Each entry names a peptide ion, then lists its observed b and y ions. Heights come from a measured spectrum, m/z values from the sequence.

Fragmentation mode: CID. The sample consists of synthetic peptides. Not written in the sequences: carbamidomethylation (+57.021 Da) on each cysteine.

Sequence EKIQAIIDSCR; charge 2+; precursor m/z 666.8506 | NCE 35
258.145|93[b(2)] 335.150|120[y(2)] 342.208|7[b(6)++] 371.229|278[b(3)] 382.192|7[y(6)++]
417.711|4[y(7)++] 422.182|605[y(3)] 456.263|5[b(8)++] 481.740|105[y(8)++] 499.287|47[b(4)]
537.209|544[y(4)] 538.282|141[y(9)++] 570.325|81[b(5)] 579.795|31[b(10)++] 602.329|287[y(10)++]
650.293|1000[y(5)] 683.409|98[b(6)] 763.377|646[y(6)] 796.493|119[b(7)] 834.414|734[y(7)]
911.520|278[b(8)] 962.472|653[y(8)] 998.552|22[b(9)] 1075.556|555[y(9)] 1158.582|16[b(10)]
1203.651|9[y(10)]

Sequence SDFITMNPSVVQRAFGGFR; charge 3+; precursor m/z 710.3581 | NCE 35
203.066|2[b(2)] 292.153|2[y(5)++] 322.187|7[y(2)] 350.135|125[b(3)] 379.209|4[y(3)]
405.722|8[y(7)++] 436.230|21[y(4)] 463.219|67[b(4)] 469.751|11[y(8)++] 519.286|37[y(9)++]
564.266|66[b(5)] 568.820|10[y(10)++] 583.299|14[y(5)] 612.336|14[y(11)++] 654.336|21[y(6)]
660.862|119[y(12)++] 695.307|40[b(6)] 717.884|94[y(13)++] 783.404|336[y(14)++] 809.350|28[b(7)]
810.437|17[y(7)] 833.928|1000[y(15)++] 847.422|8[b(15)++] 890.470|312[y(16)++] 904.443|7[b(17)++]
938.495|3[y(8)] 964.004|105[y(17)++] 993.435|6[b(9)] 1021.517|5[y(18)++] 1037.564|1[y(9)]
1092.503|12[b(10)] 1136.632|1[y(10)] 1191.571|2[b(11)] 1319.630|1[b(12)] 1320.717|1[y(12)]
1434.760|1[y(13)]

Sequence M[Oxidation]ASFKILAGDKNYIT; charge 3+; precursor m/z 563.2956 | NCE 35
219.080|24[b(2)] 233.150|29[y(2)] 291.141|2[b(5)++] 306.112|4[b(3)] 377.193|5[y(6)++]
396.213|8[y(3)] 404.225|26[b(7)++] 405.703|10[y(7)++] 439.744|44[b(8)++] 441.222|23[y(8)++]
453.180|17[b(4)] 468.255|22[b(9)++] 497.764|36[y(9)++] 510.256|37[y(4)] 525.768|26[b(10)++]
554.306|180[y(10)++] 581.275|24[b(5)] 618.353|10[y(11)++] 638.351|28[y(5)] 646.837|36[b(12)++]
691.888|53[y(12)++] 694.359|39[b(6)] 728.369|631[b(13)++] 735.404|83[y(13)++] 753.378|51[y(6)]
770.922|87[y(14)++] 784.911|1000[b(14)++] 807.443|61[b(7)] 810.399|62[y(7)] 878.480|24[b(8)]
881.436|33[y(8)] 935.502|6[b(9)] 994.520|5[y(9)] 1050.529|11[b(10)] 1107.604|1[y(10)]
1178.624|1[b(11)]

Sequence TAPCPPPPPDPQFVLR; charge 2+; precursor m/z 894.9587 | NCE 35
288.203|1[y(2)] 387.271|3[y(3)] 430.175|14[b(4)] 486.269|3[y(8)++] 527.228|13[b(5)]
534.340|9[y(4)] 534.795|9[y(9)++] 583.322|90[y(10)++] 624.281|10[b(6)] 631.848|15[y(11)++]
662.398|4[y(5)] 680.375|1000[y(12)++] 721.334|10[b(7)] 759.451|106[y(6)] 760.390|31[y(13)++]
808.916|840[y(14)++] 818.387|3[b(8)] 844.435|5[y(15)++] 874.478|6[y(7)] 915.439|1[b(9)]
971.531|7[y(8)] 1030.466|54[b(10)] 1068.584|22[y(9)] 1127.519|1[b(11)] 1165.636|42[y(10)]
1255.578|3[b(12)] 1262.689|72[y(11)] 1359.742|120[y(12)] 1501.714|3[b(14)] 1519.773|8[y(13)]
1614.798|6[b(15)] 1616.825|2[y(14)]

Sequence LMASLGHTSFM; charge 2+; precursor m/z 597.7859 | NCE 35
245.132|384[b(2)] 297.127|261[y(2)] 316.169|190[b(3)] 340.147|33[y(6)++] 384.159|55[y(3)]
403.201|127[b(4)] 406.210|73[b(8)++] 440.205|224[y(8)++] 449.726|153[b(9)++] 475.724|310[y(9)++]
485.206|291[y(4)] 516.285|359[b(5)] 523.260|833[b(10)++] 541.244|1000[y(10)++] 573.307|123[b(6)]
622.265|132[y(5)] 679.287|613[y(6)] 710.365|91[b(7)] 792.371|199[y(7)] 811.413|125[b(8)]
879.403|434[y(8)] 898.445|453[b(9)] 950.440|963[y(9)] 1045.514|741[b(10)] 1081.480|148[y(10)]

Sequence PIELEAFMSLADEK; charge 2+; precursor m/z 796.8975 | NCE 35
276.155|89[y(2)] 340.187|282[b(3)] 391.182|238[y(3)] 397.192|7[y(7)++] 453.271|248[b(4)]
462.219|211[y(4)] 506.244|11[y(9)++] 575.304|246[y(5)] 582.313|347[b(5)] 627.308|58[y(11)++]
653.350|648[b(6)] 662.336|1000[y(6)] 691.829|54[y(12)++] 748.371|189[y(13)++] 800.419|72[b(7)]
931.459|331[b(8)] 940.444|889[y(8)] 1011.482|894[y(9)] 1018.491|134[b(9)] 1131.575|92[b(10)]
1140.524|706[y(10)] 1202.613|217[b(11)] 1253.608|450[y(11)] 1317.640|186[b(12)] 1382.651|675[y(12)]
1446.682|98[b(13)] 1495.735|40[y(13)]

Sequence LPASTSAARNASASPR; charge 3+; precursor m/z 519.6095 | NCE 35
175.119|9[y(1)] 211.144|56[b(2)] 259.140|1[y(5)++] 272.172|8[y(2)] 282.181|28[b(3)]
359.204|13[y(3)] 369.213|21[b(4)] 428.238|37[b(9)++] 429.731|16[y(8)++] 430.241|39[y(4)]
465.249|40[y(9)++] 470.261|107[b(5)] 485.259|34[b(10)++] 500.768|143[y(10)++] 517.273|3[y(5)]
544.284|155[y(11)++] 557.293|13[b(6)] 564.294|23[b(12)++] 588.310|12[y(6)] 594.808|117[y(12)++]
628.330|9[b(7)] 638.324|427[y(13)++] 643.328|2[b(14)++] 673.842|1000[y(14)++] 691.855|11[b(15)++]
699.367|9[b(8)] 702.353|20[y(7)] 722.369|384[y(15)++] 855.468|1[b(9)] 858.454|2[y(8)]
969.511|1[b(10)]